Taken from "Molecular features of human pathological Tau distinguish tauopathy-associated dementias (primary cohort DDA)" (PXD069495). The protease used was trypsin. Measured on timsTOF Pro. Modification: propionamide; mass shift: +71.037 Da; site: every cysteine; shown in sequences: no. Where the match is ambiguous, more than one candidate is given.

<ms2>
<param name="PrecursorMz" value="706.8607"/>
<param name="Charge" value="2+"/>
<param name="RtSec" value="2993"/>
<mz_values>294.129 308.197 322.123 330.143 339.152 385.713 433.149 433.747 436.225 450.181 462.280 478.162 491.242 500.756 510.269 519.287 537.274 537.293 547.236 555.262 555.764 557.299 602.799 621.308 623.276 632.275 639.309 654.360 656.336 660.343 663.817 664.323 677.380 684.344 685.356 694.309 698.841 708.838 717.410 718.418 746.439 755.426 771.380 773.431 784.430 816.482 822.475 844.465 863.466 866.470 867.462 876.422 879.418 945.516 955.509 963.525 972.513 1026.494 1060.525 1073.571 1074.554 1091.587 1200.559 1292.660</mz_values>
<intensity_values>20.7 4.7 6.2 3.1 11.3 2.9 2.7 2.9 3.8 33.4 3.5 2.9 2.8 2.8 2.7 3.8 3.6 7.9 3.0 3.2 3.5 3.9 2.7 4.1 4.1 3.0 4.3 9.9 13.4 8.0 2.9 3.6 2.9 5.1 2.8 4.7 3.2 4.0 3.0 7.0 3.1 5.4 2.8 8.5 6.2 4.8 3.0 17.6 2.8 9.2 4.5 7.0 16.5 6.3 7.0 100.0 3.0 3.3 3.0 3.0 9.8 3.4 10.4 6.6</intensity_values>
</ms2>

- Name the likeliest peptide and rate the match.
  CFQPPIHQSLAT [confident, 99%]

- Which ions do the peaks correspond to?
  656.336,y6
866.470,y8
433.747,y8²⁺
963.525,y9
1091.587,y10
322.123,b2
450.181,b3
547.236,b4
555.262,b9²⁺
639.309,y6-NH3
945.516,y9-H2O
1073.571,y10-H2O
1074.554,y10-NH3
537.293,y10-H2O²⁺
433.149,b3-NH3
876.422,b7-H2O
602.799,b10-H2O²⁺
294.129,a2
308.197,internal-PPI
660.343,internal-PPIHQS
555.764,b9²⁺ isotope

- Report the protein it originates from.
  Cytoplasmic FMR1-interacting protein 2 (CYFIP2, Q96F07), residues 1265 to 1276.

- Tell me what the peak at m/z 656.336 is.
  The peak at m/z 656.336 comes from y6, that is, the last 6 residues (HQSLAT), charge 1+.

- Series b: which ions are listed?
  b2, b3, b4 and b9.